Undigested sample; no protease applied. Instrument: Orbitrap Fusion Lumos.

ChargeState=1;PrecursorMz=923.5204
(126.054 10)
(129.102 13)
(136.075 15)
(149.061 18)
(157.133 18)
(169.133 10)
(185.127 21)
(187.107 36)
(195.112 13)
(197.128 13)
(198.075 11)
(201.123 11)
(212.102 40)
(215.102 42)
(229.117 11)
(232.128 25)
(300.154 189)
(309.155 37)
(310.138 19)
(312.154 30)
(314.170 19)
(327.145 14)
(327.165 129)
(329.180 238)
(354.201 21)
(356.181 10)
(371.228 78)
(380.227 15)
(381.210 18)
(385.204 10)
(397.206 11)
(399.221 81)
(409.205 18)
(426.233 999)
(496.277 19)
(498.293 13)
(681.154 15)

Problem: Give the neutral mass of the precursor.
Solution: 922.513 Da [(m/z − 1.00728) × 1].

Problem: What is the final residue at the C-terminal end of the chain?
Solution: It is valine (V).

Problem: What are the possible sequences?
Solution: AIDVVPPNV
Match confidence: confident, 99%

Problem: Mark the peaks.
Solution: a2+ (157.133), internal-VP-CO (169.133), b2+ (185.127), internal-DV-CO (187.107), internal-PP (195.112), internal-VP (197.128), internal-ID-CO (201.123), internal-PN (212.102), internal-DV (215.102), internal-ID (229.117), y2+ (232.128), b3+ (300.154), internal-PPN (309.155), internal-DVV (314.170), y3+ (329.180), a4+ (371.228), b4-H2O+ (381.210), b4+ (399.221), y4-NH3+ (409.205), y4+ (426.233), b5+ (498.293)

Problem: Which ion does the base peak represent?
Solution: The ion observed at m/z 426.233 is y4+. It represents the last 4 residues (PPNV), charge 1+.

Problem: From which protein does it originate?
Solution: CASP8 and FADD-like apoptosis regulator (CFLAR, O15519, Homo sapiens), residues 29 to 37.